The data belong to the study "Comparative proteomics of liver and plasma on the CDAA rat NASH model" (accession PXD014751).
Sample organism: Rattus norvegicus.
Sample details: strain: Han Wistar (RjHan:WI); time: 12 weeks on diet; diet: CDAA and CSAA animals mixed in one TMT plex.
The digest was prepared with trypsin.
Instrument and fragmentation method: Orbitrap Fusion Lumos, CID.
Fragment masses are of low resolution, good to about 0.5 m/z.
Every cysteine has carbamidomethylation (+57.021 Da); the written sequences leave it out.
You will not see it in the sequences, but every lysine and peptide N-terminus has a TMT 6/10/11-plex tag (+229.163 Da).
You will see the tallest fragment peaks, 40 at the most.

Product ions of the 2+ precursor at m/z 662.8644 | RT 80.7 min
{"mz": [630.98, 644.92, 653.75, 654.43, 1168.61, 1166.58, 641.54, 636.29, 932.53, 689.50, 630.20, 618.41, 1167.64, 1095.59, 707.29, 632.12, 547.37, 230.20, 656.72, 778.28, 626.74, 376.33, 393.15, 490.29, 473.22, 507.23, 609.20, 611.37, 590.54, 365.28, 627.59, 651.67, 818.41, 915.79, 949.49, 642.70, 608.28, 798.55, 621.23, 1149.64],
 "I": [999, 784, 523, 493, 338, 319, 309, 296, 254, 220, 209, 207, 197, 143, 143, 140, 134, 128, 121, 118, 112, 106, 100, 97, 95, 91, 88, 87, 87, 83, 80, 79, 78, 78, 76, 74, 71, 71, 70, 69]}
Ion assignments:
653.75 parent-H2O++
636.29 b3+
932.53 y7+
689.50 y5+
618.41 y4+
707.29 b4+
547.37 y3+
778.28 b5+
376.33 y1+
393.15 b1+
490.29 y2+ or b2-NH3+
473.22 y2-NH3+
507.23 b2+
365.28 a1+
949.49 b7+
608.28 a3+
Assignment: YNEAAGNK (99%)
Chemical formula: C52[13C]8H95N13[15N]2O18
Calculated monoisotopic mass: 1323.7189 Da
Precursor error: -3.5 ppm
Share of listed intensity explained: 34%
Backbone bonds with an ion: 6 of 7
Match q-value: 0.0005
Residues the ladder does not order: G6-N7